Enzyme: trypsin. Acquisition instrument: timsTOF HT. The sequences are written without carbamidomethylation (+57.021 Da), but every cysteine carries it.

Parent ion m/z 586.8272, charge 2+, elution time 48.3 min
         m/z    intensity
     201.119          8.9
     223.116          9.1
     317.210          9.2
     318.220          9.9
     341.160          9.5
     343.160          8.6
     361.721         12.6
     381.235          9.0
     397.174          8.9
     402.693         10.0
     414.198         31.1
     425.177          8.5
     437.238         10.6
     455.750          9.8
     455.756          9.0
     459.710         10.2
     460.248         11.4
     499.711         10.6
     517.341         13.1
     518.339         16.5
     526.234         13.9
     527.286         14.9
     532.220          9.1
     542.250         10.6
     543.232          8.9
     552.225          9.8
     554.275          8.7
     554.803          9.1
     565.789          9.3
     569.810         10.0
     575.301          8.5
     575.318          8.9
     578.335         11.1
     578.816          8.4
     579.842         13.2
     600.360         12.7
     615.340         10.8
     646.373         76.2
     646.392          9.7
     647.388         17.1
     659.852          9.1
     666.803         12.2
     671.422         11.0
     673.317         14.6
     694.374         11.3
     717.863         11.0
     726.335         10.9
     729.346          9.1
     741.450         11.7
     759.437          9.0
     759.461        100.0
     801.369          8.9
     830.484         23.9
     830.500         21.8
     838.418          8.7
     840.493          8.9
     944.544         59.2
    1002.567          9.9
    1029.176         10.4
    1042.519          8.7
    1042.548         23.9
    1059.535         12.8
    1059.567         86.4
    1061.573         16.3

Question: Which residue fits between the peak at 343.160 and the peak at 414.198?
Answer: With a residue mass of 71.037, alanine (A) matches the gap of 71.038.

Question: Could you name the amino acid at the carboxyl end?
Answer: K = lysine.

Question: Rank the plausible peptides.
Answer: {"IDNAIESLIGK": "firm"}

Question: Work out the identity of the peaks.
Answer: 517.341 [y5] | 646.373 [y6] | 759.461 [y7] | 830.500 [y8] | 944.544 [y9] | 1059.567 [y10] | 343.160 [b3] | 414.198 [b4] | 527.286 [b5] | 741.450 [y7-H2O] | 1042.548 [y10-NH3] | 397.174 [b4-NH3] | 726.335 [b7-NH3] | 838.418 [b8-H2O] | 201.119 [a2]

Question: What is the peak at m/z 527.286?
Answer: The ion at m/z 527.286 is b5, corresponding to the first 5 residues (IDNAI), charge 1+.

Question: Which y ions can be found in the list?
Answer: y5, y6, y7, y8, y9 and y10.